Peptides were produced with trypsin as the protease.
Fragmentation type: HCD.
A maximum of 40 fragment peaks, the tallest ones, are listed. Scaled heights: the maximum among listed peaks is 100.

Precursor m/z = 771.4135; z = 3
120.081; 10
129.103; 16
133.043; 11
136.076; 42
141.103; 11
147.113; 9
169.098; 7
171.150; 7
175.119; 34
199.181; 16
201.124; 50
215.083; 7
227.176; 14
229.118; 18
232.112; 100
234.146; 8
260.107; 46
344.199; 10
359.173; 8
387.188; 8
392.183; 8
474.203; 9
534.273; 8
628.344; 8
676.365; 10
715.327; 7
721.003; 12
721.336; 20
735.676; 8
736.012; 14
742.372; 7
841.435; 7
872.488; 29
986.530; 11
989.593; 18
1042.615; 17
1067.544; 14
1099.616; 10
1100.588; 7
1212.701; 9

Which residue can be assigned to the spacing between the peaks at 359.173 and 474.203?
Difference 115.030, in line with aspartate (D) (residue mass 115.027).

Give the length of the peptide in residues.
21 residues in total.

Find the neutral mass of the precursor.
The m/z less the proton mass (1.00728), all multiplied by 3, is 2311.219 Da.

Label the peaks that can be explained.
{"y1 +K": 147.113, "y2 +S": 234.146, "y6": 676.365, "y8 +PV": 872.488, "y9 +N": 986.530, "y10 +L": 1099.616, "y11 +I": 1212.701, "b2 +C(+57.02)V": 260.107, "b3 +V": 359.173, "b4 +D": 474.203, "y1-H2O": 129.103, "a1": 133.043, "a2": 232.112}

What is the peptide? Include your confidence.
C(+57.02)VVDVDANKVILNPVNTNLSK (firm)

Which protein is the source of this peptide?
Kinesin-like protein KIF13B (KIF13B, Q9NQT8), residues 26 to 46.